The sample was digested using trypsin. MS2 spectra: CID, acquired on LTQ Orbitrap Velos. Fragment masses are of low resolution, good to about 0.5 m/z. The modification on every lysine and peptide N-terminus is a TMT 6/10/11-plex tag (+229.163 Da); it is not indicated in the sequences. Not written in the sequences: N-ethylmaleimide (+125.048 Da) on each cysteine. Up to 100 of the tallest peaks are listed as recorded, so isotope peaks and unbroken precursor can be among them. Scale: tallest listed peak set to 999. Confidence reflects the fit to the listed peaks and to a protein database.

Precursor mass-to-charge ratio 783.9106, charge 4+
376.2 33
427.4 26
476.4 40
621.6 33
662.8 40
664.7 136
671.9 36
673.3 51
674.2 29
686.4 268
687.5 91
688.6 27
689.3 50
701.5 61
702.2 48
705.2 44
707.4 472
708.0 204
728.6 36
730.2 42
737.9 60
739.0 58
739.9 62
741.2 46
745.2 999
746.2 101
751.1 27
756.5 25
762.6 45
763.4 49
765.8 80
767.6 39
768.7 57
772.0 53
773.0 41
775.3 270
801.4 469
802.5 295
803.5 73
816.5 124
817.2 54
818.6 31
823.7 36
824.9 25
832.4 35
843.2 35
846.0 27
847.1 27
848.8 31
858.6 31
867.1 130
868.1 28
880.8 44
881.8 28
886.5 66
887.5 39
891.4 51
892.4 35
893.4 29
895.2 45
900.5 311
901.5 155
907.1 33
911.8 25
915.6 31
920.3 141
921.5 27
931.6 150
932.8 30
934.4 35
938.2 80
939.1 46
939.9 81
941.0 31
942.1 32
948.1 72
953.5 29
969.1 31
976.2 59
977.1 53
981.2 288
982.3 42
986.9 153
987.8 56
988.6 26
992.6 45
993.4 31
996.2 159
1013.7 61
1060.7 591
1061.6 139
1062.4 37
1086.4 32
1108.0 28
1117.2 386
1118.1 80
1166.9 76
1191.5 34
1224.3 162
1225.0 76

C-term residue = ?
That is arginine (R).

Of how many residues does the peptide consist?
24 residues in total.

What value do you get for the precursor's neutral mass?
Subtract 1.00728 from the m/z and multiply the result by 4: 3131.613 Da.

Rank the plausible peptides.
- MLTGSGDPKEEEEEELVDPLTTVR - 99%

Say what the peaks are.
1060.7: b15^2+, 801.4: y7, 1117.2: b16^2+, 900.5: y8, 686.4: y6, 1224.3: b18^2+, 996.2: b14^2+, 901.5: y8 M+1, 986.9: b14-H2O^2+, 931.6: b13^2+, 867.1: b12^2+, 687.5: y6 M+1, 1013.7: y9, 891.4: b7, 476.4: y4, 892.4: b7 M+1

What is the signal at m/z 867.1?
At m/z 867.1: b12^2+, corresponding to the first 12 residues (MLTGSGDPKEEE), charge 2+.

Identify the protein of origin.
Cytochrome b-c1 complex subunit 6, mitochondrial (Uqcrh, P99028), residues 9 to 32.

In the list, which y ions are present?
y4, y6, y7, y8 and y9.

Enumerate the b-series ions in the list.
b7, b12, b13, b14, b15, b16 and b18.